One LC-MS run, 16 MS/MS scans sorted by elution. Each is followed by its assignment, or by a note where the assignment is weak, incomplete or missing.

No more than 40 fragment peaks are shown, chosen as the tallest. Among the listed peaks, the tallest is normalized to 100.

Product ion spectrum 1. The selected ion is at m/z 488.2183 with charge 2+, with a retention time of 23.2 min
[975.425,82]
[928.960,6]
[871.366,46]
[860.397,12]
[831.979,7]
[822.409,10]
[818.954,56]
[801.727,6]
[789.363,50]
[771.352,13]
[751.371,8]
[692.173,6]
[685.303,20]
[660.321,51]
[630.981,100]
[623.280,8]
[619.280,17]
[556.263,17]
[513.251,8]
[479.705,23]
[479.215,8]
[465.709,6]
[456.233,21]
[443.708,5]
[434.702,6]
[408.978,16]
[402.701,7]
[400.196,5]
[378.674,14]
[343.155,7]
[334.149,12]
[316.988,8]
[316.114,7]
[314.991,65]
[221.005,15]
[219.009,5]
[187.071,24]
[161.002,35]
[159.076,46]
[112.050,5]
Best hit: DAEFRHDS-(-0.98) (very strong)
Modified residues: amidation on the C-terminus | Protein: Amyloid-beta precursor protein (APP, P05067) | Protein's organism: Homo sapiens | Neutral mass: 974.422 Da
Peak annotations: y4 513.251, y5 +F 660.321, y6 +E 789.363, y7 +A 860.397, b2 +DA 187.071, b3 +E 316.114, b5 +FR 619.280, b6²⁺ +H 378.674, b7 +D 871.366, y6-H2O 771.352, a2 159.076, p-H2O²⁺ 479.215, p-NH3²⁺ 479.705, p 975.425, internal FRHD 556.263

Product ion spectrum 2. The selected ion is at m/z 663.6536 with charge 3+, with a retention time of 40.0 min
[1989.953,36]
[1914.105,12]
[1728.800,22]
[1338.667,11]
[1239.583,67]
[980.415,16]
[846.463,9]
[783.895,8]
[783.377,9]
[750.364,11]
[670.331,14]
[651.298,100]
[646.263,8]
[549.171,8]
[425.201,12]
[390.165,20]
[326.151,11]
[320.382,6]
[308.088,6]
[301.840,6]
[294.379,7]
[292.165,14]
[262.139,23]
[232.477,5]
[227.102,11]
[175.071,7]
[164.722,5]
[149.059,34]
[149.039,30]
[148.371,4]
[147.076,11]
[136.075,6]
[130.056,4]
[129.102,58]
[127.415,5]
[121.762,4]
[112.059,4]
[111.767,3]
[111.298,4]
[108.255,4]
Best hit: SSTKKSVQYDDVPEYKD (strong)
Modified residues: none | Protein: CD166 antigen (ALCAM, Q13740) | Protein's organism: Homo sapiens | Neutral mass: 1987.939 Da
Peak annotations: y2 +KD 262.139, y3 +Y 425.201, y5 +PE 651.298, y5²⁺ 326.151, y6 +V 750.364, y8 +DD 980.415, b2 +SS 175.071, b8 846.463, b11 +YDD 1239.583, b12 +V 1338.667, a2 147.076, internal PE 227.102, internal YK 292.165, internal PEY 390.165, immonium Y 136.075

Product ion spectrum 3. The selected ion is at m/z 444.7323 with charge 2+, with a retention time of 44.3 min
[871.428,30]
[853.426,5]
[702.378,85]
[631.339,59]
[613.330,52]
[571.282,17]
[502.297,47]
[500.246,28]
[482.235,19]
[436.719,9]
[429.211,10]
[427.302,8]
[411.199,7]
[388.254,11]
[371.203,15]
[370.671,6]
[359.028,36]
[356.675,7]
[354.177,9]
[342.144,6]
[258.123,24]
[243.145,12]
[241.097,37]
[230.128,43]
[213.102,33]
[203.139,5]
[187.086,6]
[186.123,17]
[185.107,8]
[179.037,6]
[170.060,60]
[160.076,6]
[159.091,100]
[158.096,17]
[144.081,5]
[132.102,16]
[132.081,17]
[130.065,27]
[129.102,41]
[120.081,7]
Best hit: WAEGGKGAL (very strong)
Modified residues: none | Protein: C-1-tetrahydrofolate synthase, cytoplasmic (MTHFD1, P11586) | Protein's organism: Homo sapiens | Neutral mass: 887.450 Da
Peak annotations: y1 +L 132.102, y2 +A 203.139, y4 +KG 388.254, y6 +GG 502.297, y7 +E 631.339, y8 +A 702.378, b2 +WA 258.123, y7-H2O 613.330, b8-NH3²⁺ 370.671, a2 230.128, internal GK 186.123, internal GGK 243.145, immonium W 159.091

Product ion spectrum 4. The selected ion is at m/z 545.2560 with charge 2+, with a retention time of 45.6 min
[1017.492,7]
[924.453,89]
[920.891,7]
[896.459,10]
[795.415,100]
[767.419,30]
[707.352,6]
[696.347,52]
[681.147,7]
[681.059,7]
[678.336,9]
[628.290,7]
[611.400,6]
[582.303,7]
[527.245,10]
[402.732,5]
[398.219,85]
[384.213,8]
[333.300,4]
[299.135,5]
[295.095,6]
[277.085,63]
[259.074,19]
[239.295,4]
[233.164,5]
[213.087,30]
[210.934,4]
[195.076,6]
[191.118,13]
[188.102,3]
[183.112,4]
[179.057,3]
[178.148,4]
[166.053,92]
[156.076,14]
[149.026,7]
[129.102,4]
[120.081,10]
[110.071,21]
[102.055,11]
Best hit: LFHPSNVEM(+15.99) (strong)
Modified residues: oxidation on M9 | Protein: Disintegrin and metalloproteinase domain-containing protein 17 (ADAM17, P78536) | Protein's organism: Homo sapiens | Neutral mass: 1088.497 Da
Peak annotations: y1 +M(+15.99) 166.053, y2 +E 295.095, b3 +LFH 398.219, b5 +PS 582.303, b6 +N 696.347, b7 +V 795.415, b8 +E 924.453, y2-H2O 277.085, y6-CH4SO 628.290, b6-H2O 678.336, a2 233.164, a7 767.419, a8 896.459, internal PSN 299.135, internal PSNVE 527.245, immonium E 102.055, immonium H 110.071, immonium F 120.081

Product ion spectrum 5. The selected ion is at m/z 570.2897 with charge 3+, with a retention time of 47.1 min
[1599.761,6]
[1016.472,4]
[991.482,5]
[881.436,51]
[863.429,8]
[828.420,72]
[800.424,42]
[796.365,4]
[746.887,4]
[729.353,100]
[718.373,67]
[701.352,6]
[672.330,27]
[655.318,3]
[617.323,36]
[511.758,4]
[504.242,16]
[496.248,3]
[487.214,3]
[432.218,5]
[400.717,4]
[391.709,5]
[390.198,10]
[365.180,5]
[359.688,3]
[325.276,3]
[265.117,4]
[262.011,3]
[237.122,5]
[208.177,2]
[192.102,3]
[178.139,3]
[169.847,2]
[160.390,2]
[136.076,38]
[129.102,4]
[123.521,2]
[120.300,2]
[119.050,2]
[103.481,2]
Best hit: LRTEGDGVYTLNNEK (very strong)
Modified residues: none | Protein: Haptoglobin (HP, P00738) | Protein's organism: Homo sapiens | Neutral mass: 1707.847 Da
Peak annotations: y3 +NEK 390.198, y4 +N 504.242, y5 +L 617.323, y6 +T 718.373, y6²⁺ 359.688, y7 +Y 881.436, b6 672.330, b7 +G 729.353, b7²⁺ 365.180, b8 +V 828.420, b9 +Y 991.482, b9²⁺ 496.248, y1-H2O 129.102, y4-NH3 487.214, y6-NH3 701.352, y7-H2O 863.429, y7-H2O²⁺ 432.218, a8 800.424, internal YT-CO 237.122, internal YT 265.117, immonium Y 136.076

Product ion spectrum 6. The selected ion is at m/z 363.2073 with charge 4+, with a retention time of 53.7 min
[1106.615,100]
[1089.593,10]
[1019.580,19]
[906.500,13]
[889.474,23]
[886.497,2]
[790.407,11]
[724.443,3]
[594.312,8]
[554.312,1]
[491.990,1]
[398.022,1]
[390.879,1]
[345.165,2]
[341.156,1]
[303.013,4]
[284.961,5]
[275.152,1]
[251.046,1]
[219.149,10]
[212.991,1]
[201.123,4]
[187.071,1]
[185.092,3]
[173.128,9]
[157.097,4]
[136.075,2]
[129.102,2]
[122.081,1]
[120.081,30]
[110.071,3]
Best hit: VFPSIVGRPRHQG (strong)
Modified residues: none | Neutral mass: 1448.800 Da
Peak annotations: y3 +HQG 341.156, y5 +PR 594.312, y8 +VGR 906.500, y9 +I 1019.580, y10 +S 1106.615, y2-NH3 187.071, y7-NH3 790.407, y8-NH3 889.474, y10-NH3 1089.593, a2 219.149, internal VG-CO 129.102, internal VG 157.097, internal SI-CO 173.128, internal PS 185.092, internal SI 201.123, immonium H 110.071, immonium F 120.081

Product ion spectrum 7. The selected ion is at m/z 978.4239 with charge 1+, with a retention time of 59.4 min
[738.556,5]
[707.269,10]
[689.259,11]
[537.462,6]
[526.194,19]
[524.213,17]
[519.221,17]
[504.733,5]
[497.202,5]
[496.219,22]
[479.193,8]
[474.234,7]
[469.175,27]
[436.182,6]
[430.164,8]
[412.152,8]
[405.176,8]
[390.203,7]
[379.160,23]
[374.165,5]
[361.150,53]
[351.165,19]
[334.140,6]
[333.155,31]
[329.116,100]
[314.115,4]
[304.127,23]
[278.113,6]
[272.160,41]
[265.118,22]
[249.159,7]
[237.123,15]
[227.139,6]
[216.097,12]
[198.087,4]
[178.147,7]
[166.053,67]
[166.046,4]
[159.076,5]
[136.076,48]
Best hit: SAIYGGTYM(+15.99) (very strong)
Modified residues: oxidation on M9 | Neutral mass: 977.417 Da
Peak annotations: y1 +M(+15.99) 166.053, y2 +Y 329.116, y3 +T 430.164, y6 +YGG 707.269, b2 +SA 159.076, b3 +I 272.160, y2-CH4SO 265.118, y3-H2O 412.152, y4-H2O 469.175, y5-H2O 526.194, y6-H2O 689.259, b5-H2O 474.234, internal GGT-H2O 198.087, internal GGT 216.097, internal YGG 278.113, internal YGGT 379.160, immonium Y 136.076

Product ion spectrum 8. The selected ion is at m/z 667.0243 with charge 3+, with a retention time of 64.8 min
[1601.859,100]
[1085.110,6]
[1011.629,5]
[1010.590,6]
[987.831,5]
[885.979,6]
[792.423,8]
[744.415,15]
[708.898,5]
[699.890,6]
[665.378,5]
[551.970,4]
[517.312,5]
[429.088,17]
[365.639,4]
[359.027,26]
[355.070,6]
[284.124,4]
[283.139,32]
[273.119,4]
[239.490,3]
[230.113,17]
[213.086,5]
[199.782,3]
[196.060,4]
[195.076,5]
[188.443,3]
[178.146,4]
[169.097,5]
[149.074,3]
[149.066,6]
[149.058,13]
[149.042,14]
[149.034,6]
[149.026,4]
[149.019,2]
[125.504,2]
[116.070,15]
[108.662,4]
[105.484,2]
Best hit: KVDKVIQAQTAFSANPANP (strong)
Modified residues: none | Protein: Syntenin-1 (SDCBP, O00560) | Protein's organism: Homo sapiens | Neutral mass: 1998.051 Da
Peak annotations: y1 +P 116.070, y2 +N 230.113, b9 1010.590, b12²⁺ +TAF 665.378, b13²⁺ +S 708.898, b14²⁺ +A 744.415, b15 +N 1601.859, y2-NH3 213.086, y3-H2O 283.139, y3-NH3 284.124, b13-H2O²⁺ 699.890, b15-H2O²⁺ 792.423, internal PA 169.097, internal SAN 273.119

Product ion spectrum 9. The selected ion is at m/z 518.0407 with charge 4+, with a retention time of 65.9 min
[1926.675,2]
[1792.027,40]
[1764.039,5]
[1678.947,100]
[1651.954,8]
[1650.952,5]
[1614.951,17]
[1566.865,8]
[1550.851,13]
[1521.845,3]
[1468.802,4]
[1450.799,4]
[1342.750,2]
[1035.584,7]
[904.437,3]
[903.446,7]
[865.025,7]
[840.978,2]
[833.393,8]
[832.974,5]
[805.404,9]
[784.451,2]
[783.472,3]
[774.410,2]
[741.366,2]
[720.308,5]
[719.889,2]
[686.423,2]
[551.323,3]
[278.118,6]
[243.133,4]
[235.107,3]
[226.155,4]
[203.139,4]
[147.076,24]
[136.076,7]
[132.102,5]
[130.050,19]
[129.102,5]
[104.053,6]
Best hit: KPPKPVSKM(+15.99)RMATPLLMQ (weak) / KPPKPVSKMRM(+15.99)ATPLLMQ (weak)
The peaks do not settle the modification site.
Protein: HLA class II histocompatibility antigen gamma chain (CD74, P04233) | Protein's organism: Homo sapiens | Neutral mass: 2068.134 Da
Peak annotations, assuming the first: y1 +Q 147.076, y2 +M 278.118, b2 +KP 226.155, b13 1468.802, b15 +PL 1678.947, b16 +L 1792.027, y1-NH3 130.050, b13-H2O 1450.799, b15-CH4SO 1614.951, a15 1650.952, a16 1764.039, immonium M 104.053, a15 M+1 1651.954

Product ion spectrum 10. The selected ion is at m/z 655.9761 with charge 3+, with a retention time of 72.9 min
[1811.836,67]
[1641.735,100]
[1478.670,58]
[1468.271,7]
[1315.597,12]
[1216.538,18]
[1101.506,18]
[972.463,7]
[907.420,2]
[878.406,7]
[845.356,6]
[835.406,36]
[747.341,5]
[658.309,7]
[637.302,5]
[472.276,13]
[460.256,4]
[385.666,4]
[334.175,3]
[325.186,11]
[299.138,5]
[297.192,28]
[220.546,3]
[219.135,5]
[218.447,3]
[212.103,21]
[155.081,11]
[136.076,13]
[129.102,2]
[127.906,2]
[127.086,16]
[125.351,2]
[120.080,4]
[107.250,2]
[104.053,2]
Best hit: GPGLYYVDEHGTRLSGNM (very strong)
Modified residues: none | Protein: Proteasome subunit beta type-8 (PSMB8, P28062) | Protein's organism: Homo sapiens | Neutral mass: 1964.906 Da
Peak annotations: y8 835.406, y9 +H 972.463, y10 +E 1101.506, y11 +D 1216.538, y12 +V 1315.597, y12²⁺ 658.309, y13 +Y 1478.670, y14 +Y 1641.735, y16 +GL 1811.836, b2 +GP 155.081, b3 +G 212.103, b4 +L 325.186, a2 127.086, a4 297.192, internal GLY 334.175, immonium M 104.053, immonium Y 136.076

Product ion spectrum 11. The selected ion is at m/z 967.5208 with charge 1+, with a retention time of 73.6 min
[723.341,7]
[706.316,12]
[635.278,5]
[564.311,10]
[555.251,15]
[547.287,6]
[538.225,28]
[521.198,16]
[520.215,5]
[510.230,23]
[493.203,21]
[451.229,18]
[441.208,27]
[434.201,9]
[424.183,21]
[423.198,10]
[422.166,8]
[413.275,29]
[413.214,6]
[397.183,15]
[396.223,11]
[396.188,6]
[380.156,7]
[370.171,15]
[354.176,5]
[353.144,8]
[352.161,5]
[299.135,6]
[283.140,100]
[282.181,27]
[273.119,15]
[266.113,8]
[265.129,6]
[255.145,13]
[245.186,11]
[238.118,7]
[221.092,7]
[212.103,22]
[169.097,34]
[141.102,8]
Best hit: SANPANPAIL (very strong)
Modified residues: none | Protein: Syntenin-1 (SDCBP, O00560) | Protein's organism: Homo sapiens | Neutral mass: 966.514 Da
Peak annotations: y2 +IL 245.186, y4 +PA 413.275, b3 +SAN 273.119, b4 +P 370.171, b5 +A 441.208, b6 +N 555.251, b8 +PA 723.341, b5-H2O 423.198, b5-NH3 424.183, b6-NH3 538.225, b7-NH3 635.278, b8-NH3 706.316, a5 413.214, internal PAI 282.181, internal ANP 283.140, internal ANPA 354.176, internal NPAI 396.223, internal NPAN 397.183, internal PANPA 451.229, internal PANPAI 564.311

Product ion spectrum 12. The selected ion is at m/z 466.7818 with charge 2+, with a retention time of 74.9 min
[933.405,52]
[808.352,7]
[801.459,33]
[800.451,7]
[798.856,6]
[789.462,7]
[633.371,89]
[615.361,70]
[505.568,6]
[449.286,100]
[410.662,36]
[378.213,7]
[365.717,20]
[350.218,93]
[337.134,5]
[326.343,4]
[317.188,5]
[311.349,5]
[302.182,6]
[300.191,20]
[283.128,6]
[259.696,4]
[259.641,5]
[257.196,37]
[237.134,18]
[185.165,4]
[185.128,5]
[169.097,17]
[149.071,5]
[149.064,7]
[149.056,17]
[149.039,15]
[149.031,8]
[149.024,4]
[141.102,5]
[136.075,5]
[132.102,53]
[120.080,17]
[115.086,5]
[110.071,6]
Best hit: VIHVPSPAL (strong)
Modified residues: none | Protein: Dipeptidyl peptidase 9 (DPP9, Q86TI2) | Protein's organism: Homo sapiens | Neutral mass: 931.549 Da
Peak annotations: y1 +L 132.102, y3 +PA 300.191, b3 +VIH 350.218, b4 +V 449.286, b6 +PS 633.371, b6²⁺ 317.188, b7²⁺ +P 365.717, b8 +A 801.459, y2-H2O 185.128, b6-H2O 615.361, a2 185.165, internal PA-CO 141.102, internal PA 169.097, internal HV 237.134, immonium H 110.071

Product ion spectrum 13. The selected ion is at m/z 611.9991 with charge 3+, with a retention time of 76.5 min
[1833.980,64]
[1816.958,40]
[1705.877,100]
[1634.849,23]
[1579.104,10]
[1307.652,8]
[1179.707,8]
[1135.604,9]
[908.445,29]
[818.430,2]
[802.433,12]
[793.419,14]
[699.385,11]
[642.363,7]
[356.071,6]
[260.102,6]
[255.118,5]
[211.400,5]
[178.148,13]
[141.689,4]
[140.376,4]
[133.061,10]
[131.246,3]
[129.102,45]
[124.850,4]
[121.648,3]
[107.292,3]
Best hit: KAEWLAVKDERLYVGG (strong)
Modified residues: none | Protein: Soluble calcium-activated nucleotidase 1 (CANT1, Q8WVQ1) | Protein's organism: Homo sapiens | Neutral mass: 1832.975 Da
Peak annotations: y2 +GG 133.061, y7 793.419, y8 +D 908.445, y10 +VK 1135.604, y14 1634.849, y15 +A 1705.877, b6 699.385, p 1833.980

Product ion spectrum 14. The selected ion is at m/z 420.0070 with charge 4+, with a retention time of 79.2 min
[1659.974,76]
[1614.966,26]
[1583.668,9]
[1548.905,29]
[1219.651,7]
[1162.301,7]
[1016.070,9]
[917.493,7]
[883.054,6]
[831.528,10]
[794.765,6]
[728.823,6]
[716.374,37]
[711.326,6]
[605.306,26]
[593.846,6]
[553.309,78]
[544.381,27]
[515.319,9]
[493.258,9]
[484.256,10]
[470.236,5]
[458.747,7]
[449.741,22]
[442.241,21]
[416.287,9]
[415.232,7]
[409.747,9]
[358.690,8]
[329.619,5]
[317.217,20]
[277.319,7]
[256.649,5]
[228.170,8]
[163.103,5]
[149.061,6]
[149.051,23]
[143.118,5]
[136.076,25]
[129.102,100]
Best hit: KGRLDYLSSLKVKGL (strong)
Modified residues: none | Protein: Amino acid transporter heavy chain SLC3A2 (SLC3A2, P08195) | Protein's organism: Homo sapiens | Neutral mass: 1675.999 Da
Peak annotations: y3 +KGL 317.217, y4 +V 416.287, y5 +K 544.381, y8 +SSL 831.528, y14 1548.905, b3-NH3²⁺ 163.103, b5-NH3 553.309, b6-NH3 716.374, b6-NH3²⁺ 358.690, b7-NH3²⁺ 415.232, b8-NH3²⁺ 458.747, internal GRLD 442.241, immonium Y 136.076

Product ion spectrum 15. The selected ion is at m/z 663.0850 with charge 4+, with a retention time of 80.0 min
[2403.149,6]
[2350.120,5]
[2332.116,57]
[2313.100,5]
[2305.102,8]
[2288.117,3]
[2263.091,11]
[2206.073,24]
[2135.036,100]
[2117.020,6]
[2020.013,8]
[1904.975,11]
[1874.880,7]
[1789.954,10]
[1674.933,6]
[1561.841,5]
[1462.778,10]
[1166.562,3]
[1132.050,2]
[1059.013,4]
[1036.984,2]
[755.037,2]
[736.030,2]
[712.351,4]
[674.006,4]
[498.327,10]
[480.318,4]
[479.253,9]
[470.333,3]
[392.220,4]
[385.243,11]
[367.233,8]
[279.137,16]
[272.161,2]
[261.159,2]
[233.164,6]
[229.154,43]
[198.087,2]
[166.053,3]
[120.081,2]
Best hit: FIYEKRRKPEDVLDDDDAGSAPL (very strong)
Modified residues: none | Protein: Basigin (BSG, P35613) | Protein's organism: Homo sapiens | Neutral mass: 2648.311 Da
Peak annotations: y2 +PL 229.154, b2 +FI 261.159, b11 1462.778, b12 +V 1561.841, b13 +L 1674.933, b14 +D 1789.954, b15 +D 1904.975, b16 +D 2020.013, b16³⁺ 674.006, b17 +D 2135.036, b17³⁺ 712.351, b18 +A 2206.073, b18³⁺ 736.030, b19 +G 2263.091, b19²⁺ 1132.050, b19³⁺ 755.037, b20 +S 2350.120, b17-H2O 2117.020, b17-H2O²⁺ 1059.013, b20-H2O 2332.116, b20-H2O²⁺ 1166.562, b21-H2O 2403.149, a2 233.164, immonium F 120.081

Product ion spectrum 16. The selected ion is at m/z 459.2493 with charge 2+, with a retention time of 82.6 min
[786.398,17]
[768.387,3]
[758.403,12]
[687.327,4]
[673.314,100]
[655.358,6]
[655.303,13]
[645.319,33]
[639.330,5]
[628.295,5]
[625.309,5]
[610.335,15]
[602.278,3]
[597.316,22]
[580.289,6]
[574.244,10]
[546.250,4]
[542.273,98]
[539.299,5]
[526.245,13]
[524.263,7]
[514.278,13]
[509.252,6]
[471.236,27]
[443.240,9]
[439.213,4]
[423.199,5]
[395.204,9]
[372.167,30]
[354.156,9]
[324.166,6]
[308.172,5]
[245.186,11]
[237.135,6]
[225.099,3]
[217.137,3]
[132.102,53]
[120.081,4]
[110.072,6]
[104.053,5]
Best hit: FSHVAMIL (strong)
Modified residues: none | Protein: CCR4-NOT transcription complex subunit 9 (CNOT9, Q92600) | Protein's organism: Homo sapiens | Neutral mass: 916.484 Da
Peak annotations: y1 +L 132.102, y2 +I 245.186, b3 +FSH 372.167, b4 +V 471.236, b5 +A 542.273, b6 +M 673.314, b7 +I 786.398, b3-H2O 354.156, b5-H2O 524.263, b6-H2O 655.303, b7-H2O 768.387, a4 443.240, a5 514.278, a6 645.319, a7 758.403, internal SH 225.099, internal HV 237.135, internal HVA 308.172, internal SHV 324.166, internal SHVA 395.204, internal HVAM 439.213, immonium M 104.053, immonium H 110.072, immonium F 120.081

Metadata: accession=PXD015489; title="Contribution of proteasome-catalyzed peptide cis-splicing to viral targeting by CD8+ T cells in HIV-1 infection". The sample was taken from Homo sapiens. The study asks whether proteasome-catalyzed peptide cis-splicing generates HLA class I-bound HIV-1 epitopes on infected cells. HLA-I peptides were immunoprecipitated from HIV-1-infected and uninfected human cell lines (C8166 T cells and CD4.221 single HLA allele transfectants) and sequenced de novo by LC-MS/MS to find spliced viral peptides. Protease digestion: not performed. What were the spectra measured on? Orbitrap Fusion Lumos.